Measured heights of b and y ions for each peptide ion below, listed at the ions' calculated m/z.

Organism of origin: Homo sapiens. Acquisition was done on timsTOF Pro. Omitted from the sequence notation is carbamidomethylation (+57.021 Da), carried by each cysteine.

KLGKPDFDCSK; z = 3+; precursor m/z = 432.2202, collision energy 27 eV
299.21=15 [b3]; 394.18=81 [y3]; 509.20=52 [y4]
527.24=57 [y9++]; 583.78=49 [y10++]; 656.27=51 [y5]
771.30=51 [y6]; 868.35=100 [y7]; 996.45=69 [y8]

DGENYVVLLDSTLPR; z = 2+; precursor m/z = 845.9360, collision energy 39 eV
416.14=93 [b4]; 573.34=100 [y5]; 579.20=89 [b5]
678.27=72 [b6]; 688.36=79 [y6]; 777.34=72 [b7]
801.45=83 [y7]; 890.43=58 [b8]; 914.53=67 [y8]
1003.51=98 [b9]; 1013.60=71 [y9]; 1112.67=37 [y10]
1275.73=17 [y11]; 1389.77=21 [y12]

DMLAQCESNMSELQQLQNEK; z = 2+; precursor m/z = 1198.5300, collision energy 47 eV
360.16=72 [b3]; 431.20=61 [b4]; 518.26=100 [y4]
559.25=46 [b5]; 631.34=39 [y5]; 719.29=64 [b6]
759.40=38 [y6]; 887.46=43 [y7]; 1000.54=41 [y8]
1129.58=92 [y9]; 1180.44=36 [b10]; 1216.62=21 [y10]
1461.70=24 [y12]; 1509.60=19 [b13]

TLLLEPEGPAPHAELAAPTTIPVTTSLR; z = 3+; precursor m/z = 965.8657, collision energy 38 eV
215.14=62 [b2]; 441.31=57 [b4]; 570.35=71 [b5]
593.35=59 [y11++]; 728.38=50 [b14++]; 773.45=43 [y7]
796.45=33 [b7]; 853.47=70 [b8]; 855.96=59 [b17++]
886.54=6 [y8]; 938.02=91 [y18++]; 955.01=100 [b19++]
1005.53=40 [b20++]; 1022.07=94 [y20++]; 1115.10=55 [y22++]
1118.61=41 [b11]; 1163.62=77 [y23++]; 1185.68=97 [y11]
1228.15=38 [y24++]; 1256.72=39 [y12]; 1284.69=74 [y25++]
1440.84=16 [y14]

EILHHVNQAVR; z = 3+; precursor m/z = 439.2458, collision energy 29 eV
412.23=68 [y7++]; 537.30=33 [y9++]; 571.31=20 [b10++]
587.33=100 [y5]; 630.34=38 [b5]; 686.39=87 [y6]
729.40=26 [b6]; 823.45=69 [y7]; 960.51=23 [y8]

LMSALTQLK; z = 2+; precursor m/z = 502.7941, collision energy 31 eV
489.30=59 [y4]; 602.39=100 [y5]; 673.42=44 [y6]
760.46=81 [y7]; 891.50=89 [y8]

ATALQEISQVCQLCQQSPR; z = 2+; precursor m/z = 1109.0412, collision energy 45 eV
272.17=59 [y2]; 359.20=45 [y3]; 485.27=27 [b5]
487.26=21 [y4]; 614.31=100 [b6]; 615.32=59 [y5]
727.40=50 [b7]; 775.35=50 [y6]; 888.44=38 [y7]
942.49=18 [b9]; 1016.49=42 [y8]; 1041.56=38 [b10]
1176.52=36 [y9]; 1201.59=30 [b11]; 1329.65=47 [b12]

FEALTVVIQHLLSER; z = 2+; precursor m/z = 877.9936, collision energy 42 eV
348.16=71 [b3]; 504.28=100 [y4]; 754.42=83 [y6]
882.48=87 [y7]; 1001.57=75 [b9]; 1094.63=29 [y9]

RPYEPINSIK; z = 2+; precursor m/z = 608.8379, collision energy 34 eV
260.20=71 [y2]; 347.23=100 [y3]; 417.22=61 [b3]
546.27=33 [b4]; 643.32=35 [b5]; 671.41=83 [y6]
756.40=26 [b6]; 870.45=36 [b7]; 957.48=25 [b8]
1060.57=31 [y9]; 1070.56=27 [b9]

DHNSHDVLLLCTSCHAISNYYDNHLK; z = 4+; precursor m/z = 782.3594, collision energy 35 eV
253.09=57 [b2]; 353.63=84 [b6++]; 367.14=41 [b3]
403.16=46 [b7++]; 459.71=51 [b8++]; 511.30=14 [y4]
516.25=100 [b9++]; 572.79=44 [b10++]; 591.23=3 [b5]
626.33=34 [y5]; 789.39=41 [y6]; 805.32=32 [b7]
895.39=27 [b15++]; 911.91=30 [y15++]; 918.41=24 [b8]
952.45=14 [y7]; 991.93=31 [y16++]; 1030.97=29 [b18++]
1031.49=11 [b9]; 1048.47=37 [y17++]; 1087.99=22 [b19++]
1105.01=30 [y18++]; 1153.53=26 [y9]; 1169.52=36 [b20++]
1211.09=39 [y20++]; 1268.60=23 [y21++]